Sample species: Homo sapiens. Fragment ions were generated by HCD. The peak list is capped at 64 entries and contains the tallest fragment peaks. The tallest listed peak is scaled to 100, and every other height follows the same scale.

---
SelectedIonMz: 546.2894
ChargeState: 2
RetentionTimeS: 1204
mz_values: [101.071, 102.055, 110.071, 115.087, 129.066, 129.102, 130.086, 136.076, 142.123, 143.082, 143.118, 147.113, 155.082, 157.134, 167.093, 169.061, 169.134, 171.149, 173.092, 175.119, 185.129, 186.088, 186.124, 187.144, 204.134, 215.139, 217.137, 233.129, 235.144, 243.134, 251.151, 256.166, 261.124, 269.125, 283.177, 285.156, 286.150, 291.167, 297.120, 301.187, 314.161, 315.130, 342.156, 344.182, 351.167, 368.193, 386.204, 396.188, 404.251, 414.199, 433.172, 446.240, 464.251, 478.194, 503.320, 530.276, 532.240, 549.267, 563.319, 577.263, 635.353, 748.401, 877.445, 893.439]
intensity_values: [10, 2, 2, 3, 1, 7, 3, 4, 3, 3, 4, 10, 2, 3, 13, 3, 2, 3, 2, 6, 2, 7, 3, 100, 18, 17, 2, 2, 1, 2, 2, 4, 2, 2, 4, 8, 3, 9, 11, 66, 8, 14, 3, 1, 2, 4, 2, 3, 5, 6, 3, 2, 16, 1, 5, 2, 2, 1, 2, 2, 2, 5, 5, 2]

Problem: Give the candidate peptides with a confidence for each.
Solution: TLEGQVYPGK
Conf.: 99%

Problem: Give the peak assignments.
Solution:
* 101.071 = Imm-Q
* 102.055 = Imm-E
* 129.102 = y1-H2O
* 130.086 = y1-NH3
* 136.076 = Imm-Y
* 147.113 = y1
* 155.082 = int PG
* 186.088 = int GQ
* 186.124 = y2-H2O
* 187.144 = a2
* 204.134 = y2
* 215.139 = b2
* 233.129 = int YP-CO
* 243.134 = int LE
* 261.124 = int YP
* 283.177 = y3-H2O
* 285.156 = int GQV
* 297.120 = int EGQ-H2O
* 301.187 = y3
* 315.130 = int EGQ
* 344.182 = b3
* 414.199 = int EGQV
* 446.240 = y4-H2O
* 464.251 = y4
* 563.319 = y5
* 748.401 = y7
* 877.445 = y8

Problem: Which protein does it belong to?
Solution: LRP chaperone MESD (MESD, Q14696), residues 184 to 193.

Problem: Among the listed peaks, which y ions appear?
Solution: y1, y2, y3, y4, y5, y7 and y8.

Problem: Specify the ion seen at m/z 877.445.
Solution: m/z 877.445 corresponds to y8, i.e. the last 8 residues (EGQVYPGK), charge 1+.